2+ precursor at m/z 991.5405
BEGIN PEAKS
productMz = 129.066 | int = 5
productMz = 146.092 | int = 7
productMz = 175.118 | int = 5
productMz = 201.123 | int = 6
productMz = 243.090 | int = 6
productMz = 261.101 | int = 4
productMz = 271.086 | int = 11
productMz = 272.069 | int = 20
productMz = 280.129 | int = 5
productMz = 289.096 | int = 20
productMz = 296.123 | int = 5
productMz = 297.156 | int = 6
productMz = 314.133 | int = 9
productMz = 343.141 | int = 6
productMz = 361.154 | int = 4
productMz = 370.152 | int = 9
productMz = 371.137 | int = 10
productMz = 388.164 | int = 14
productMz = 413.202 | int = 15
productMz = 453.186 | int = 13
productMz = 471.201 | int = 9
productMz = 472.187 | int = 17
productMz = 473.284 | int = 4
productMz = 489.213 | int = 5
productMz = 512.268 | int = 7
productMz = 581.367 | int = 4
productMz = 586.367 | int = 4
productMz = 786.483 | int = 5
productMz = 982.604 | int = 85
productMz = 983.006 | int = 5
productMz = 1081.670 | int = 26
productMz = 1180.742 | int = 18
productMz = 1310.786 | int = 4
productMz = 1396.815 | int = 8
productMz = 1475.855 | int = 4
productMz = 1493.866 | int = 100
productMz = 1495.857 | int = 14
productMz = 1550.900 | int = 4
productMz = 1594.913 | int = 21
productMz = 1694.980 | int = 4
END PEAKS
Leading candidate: QC[Carbamidomethyl]VTPSEVVPVTVLAVQR [near certain]
PTMs: carbamidomethylation on C2 | Formula: C86H148N24O27S | Calculated monoisotopic mass: 1981.0666 Da | Bonds covered: 11 of 17 | Observed mass: 1981.066 Da | Order taken from the database: Q1-C2, S6-E7, P10-V11, T12-V13, A15-Q17
Ions assigned: 175.118 = y1, 473.284 = y4, 586.367 = y5, 786.483 = y7, 982.604 = y9, 1081.670 = y10, 1180.742 = y11, 1396.815 = y13, 1493.866 = y14, 1594.913 = y15, 289.096 = b2, 388.164 = b3, 489.213 = b4, 1475.855 = y14-H2O, 271.086 = b2-H2O, 272.069 = b2-NH3, 370.152 = b3-H2O, 371.137 = b3-NH3, 471.201 = b4-H2O, 472.187 = b4-NH3, 261.101 = a2, 201.123 = internal VT, 296.123 = internal PSE-H2O, 314.133 = internal PSE, 343.141 = internal C[Carbamidomethyl]VT-H2O, 361.154 = internal C[Carbamidomethyl]VT, 413.202 = internal PSEV, 512.268 = internal PSEVV, 581.367 = internal PVTVLA

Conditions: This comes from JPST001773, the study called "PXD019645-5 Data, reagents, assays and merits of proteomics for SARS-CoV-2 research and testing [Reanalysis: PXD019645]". Enzyme: trypsin. The mass spectrometer was Orbitrap Fusion Lumos.